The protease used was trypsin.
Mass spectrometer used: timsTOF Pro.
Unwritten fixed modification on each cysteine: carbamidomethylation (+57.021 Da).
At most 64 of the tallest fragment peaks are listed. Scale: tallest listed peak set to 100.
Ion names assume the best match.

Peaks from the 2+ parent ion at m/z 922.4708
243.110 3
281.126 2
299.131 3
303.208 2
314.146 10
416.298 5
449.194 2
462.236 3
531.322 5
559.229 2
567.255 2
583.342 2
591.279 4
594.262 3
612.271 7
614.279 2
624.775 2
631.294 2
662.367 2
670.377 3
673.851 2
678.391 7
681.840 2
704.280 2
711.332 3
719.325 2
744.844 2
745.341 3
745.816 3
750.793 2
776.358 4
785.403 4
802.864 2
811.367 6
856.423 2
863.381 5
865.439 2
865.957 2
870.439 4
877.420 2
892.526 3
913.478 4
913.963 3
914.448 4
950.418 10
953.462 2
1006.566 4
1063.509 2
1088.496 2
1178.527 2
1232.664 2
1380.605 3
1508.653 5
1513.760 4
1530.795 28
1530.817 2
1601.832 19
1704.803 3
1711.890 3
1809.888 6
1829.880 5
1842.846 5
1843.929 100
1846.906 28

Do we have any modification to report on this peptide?
No reportable modification.

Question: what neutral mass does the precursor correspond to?
1842.927 Da, calculated as (m/z − 1.00728) × 2.

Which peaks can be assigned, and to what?
243.11 -> b2, 303.21 -> y2, 314.15 -> b3, 416.30 -> y3, 531.32 -> y4, 594.26 -> b6-H2O, 612.27 -> b6, 673.85 -> y11^2+, 678.39 -> y5, 865.44 -> y15^2+, 892.53 -> y7, 913.48 -> parent-H2O^2+, 913.96 -> parent-NH3^2+, 1006.57 -> y8, 1232.66 -> y10, 1513.76 -> y13-NH3, 1530.80 -> y13, 1601.83 -> y14, 1711.89 -> y15-H2O, 1843.93 -> parent

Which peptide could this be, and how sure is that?
NQAPSNPENTIFDIKR
How sure: 99%

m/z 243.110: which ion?
The peak at m/z 243.110 is assigned to b2, which represents the first 2 residues (NQ), charge 1+.

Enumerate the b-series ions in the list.
b2, b3 and b6.